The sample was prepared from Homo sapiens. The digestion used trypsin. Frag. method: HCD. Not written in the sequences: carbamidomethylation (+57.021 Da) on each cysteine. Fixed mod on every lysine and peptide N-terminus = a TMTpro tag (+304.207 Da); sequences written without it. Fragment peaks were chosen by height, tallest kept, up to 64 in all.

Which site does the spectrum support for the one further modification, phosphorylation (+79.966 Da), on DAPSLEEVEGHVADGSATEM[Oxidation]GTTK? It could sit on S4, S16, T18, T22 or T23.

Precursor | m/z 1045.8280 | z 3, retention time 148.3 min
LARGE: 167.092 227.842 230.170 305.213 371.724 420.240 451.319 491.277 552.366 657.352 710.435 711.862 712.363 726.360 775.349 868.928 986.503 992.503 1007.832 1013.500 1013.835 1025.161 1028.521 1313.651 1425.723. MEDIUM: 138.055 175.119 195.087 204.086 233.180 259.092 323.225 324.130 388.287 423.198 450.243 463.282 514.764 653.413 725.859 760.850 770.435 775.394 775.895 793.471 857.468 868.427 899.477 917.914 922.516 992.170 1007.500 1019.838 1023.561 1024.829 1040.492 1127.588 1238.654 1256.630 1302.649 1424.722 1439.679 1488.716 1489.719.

The ions y10 at 1302.649 and y12 at 1488.716 fit S4 and not S16. Compatible with y10 at 1302.649 and y12 at 1488.716: S4. Not compatible: T18. The modification must be on S4, not on T22, to fit y3 at 653.413, y4 at 710.435 and y12 at 1488.716. S4 bears the modification, and the peptide is DAPS[Phospho]LEEVEGHVADGSATEM[Oxidation]GTTK.

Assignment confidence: confident
Annotated peaks:
| m/z | ion |
|---|---|
| 451.319 | y1 |
| 552.366 | y2 |
| 653.413 | y3 |
| 710.435 | y4 |
| 857.468 | y5 |
| 1302.649 | y10 |
| 1488.716 | y12 |
| 420.240 | b1 |
| 491.277 | b2 |
| 793.471 | y5-CH4SO |
| 922.516 | y6-CH4SO |
| 1023.561 | y7-CH4SO |
| 1238.654 | y10-CH4SO |
| 1424.722 | y12-CH4SO |
| 657.352 | b4-H3PO4 |
| 770.435 | b5-H3PO4 |
| 899.477 | b6-H3PO4 |
| 1028.521 | b7-H3PO4 |
| 1127.588 | b8-H3PO4 |
| 1256.630 | b9-H3PO4 |
| 1313.651 | b10-H3PO4 |
| 725.859 | b11-H3PO4++ |
| 775.394 | b12-H3PO4++ |
| 463.282 | a2 |
| 324.130 | internal EGH |
| 423.198 | internal VEGH |
| 305.213 | whole tag |
| 726.360 | b11-H3PO4++ 13C |
| 775.895 | b12-H3PO4++ 13C |
| 1425.723 | y12-CH4SO 13C |
| 1489.719 | y12 13C |